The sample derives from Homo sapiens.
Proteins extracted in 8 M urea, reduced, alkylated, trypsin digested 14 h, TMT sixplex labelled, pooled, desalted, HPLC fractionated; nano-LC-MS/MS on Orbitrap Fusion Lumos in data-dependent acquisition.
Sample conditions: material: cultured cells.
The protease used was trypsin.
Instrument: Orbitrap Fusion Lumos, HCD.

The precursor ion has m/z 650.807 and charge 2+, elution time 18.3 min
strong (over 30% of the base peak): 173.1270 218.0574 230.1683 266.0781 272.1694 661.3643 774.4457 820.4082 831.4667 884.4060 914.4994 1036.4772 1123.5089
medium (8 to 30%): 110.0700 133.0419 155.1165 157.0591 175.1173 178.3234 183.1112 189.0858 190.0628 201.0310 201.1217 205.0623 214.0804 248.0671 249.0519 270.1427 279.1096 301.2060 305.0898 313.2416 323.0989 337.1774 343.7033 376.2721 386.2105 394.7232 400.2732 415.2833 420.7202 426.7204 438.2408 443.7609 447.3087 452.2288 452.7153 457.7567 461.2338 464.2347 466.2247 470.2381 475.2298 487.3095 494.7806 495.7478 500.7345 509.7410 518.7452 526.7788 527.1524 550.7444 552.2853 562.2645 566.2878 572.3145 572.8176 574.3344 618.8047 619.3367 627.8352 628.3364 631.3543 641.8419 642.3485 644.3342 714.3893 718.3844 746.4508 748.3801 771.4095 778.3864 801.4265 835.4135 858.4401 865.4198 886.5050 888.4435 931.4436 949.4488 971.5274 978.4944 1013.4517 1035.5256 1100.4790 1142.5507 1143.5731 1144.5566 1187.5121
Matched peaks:
- imm C(cam), 133.0419
- a2, 173.1270
- b2-H2O, 183.1112
- b2, 201.1217
- whole tag, 230.1683
- y2-H2O, 248.0671
- y2, 266.0781
- b3-H2O, 270.1427
- y3-H2O, 305.0898
- y3, 323.0989
- y8-CH4SO²⁺, 518.7452
- y5, 527.1524
- y8²⁺, 550.7444
- int. SEK(tmt), 574.3344
- precursor-CH4SO²⁺, 618.8047
- int. K(tmt)GM(ox)G, 619.3367
- int. SEK(tmt)G, 631.3543
- int. SSEK(tmt), 661.3643
- a5, 746.4508
- b5, 774.4457
- y6-CH4SO, 820.4082
- b6, 831.4667
- y6, 884.4060
- b7-CH4SO, 914.4994
- y7-CH4SO, 949.4488
- b8-CH4SO, 971.5274
- b7, 978.4944
- y7, 1013.4517
- b8, 1035.5256
- y8-CH4SO, 1036.4772
- y8, 1100.4790
- y9-CH4SO, 1123.5089
- y9, 1187.5121
First choice: LSSEK(tmt)GM(ox)GC(cam)S
Estimated confidence: confident, 99%
Mods: a TMT 6/10/11-plex tag on K5, oxidation on M7 and carbamidomethylation on C9
Elemental formula: C48[13C]4H90N13[15N]O20S2
Calculated mass: 1299.6002 Da
Intensity explained: 46%
Bond coverage: 8 of 9
Protein match: Poly(rC)-binding protein 1 (PCBP1, Q15365)
Protein positions: 347-356
Measured neutral mass: 1299.599 Da